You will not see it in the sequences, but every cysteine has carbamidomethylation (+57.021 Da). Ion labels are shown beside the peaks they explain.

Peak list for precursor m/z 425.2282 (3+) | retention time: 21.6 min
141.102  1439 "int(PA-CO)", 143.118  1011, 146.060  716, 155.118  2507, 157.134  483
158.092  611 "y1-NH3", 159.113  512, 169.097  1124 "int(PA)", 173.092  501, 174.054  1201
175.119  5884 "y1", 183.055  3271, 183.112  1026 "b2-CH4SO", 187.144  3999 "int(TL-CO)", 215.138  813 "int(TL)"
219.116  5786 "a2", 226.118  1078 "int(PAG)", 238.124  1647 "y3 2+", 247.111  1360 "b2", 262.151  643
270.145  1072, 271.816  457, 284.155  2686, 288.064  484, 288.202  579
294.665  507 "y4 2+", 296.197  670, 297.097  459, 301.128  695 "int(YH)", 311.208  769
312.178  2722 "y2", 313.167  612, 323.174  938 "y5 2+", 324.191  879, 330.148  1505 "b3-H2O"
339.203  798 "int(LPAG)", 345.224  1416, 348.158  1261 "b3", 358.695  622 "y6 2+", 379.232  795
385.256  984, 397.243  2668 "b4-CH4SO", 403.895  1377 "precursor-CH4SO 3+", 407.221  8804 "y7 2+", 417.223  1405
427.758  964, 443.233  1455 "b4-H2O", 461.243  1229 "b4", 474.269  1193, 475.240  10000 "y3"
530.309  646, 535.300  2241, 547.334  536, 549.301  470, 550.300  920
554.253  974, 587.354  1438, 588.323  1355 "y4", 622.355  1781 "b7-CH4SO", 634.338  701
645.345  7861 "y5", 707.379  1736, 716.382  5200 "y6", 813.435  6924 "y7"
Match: M(+15.99)VTLPAGIYHR
Chance of being right: 99%
Modified residues: oxidation on M1
Chemical formula: C57H92N16O15S
Precursor error: -1.7 ppm
Matched intensity: 70%
Organism: Homo sapiens

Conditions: Sample source (organism): Homo sapiens. Fragmented using HCD.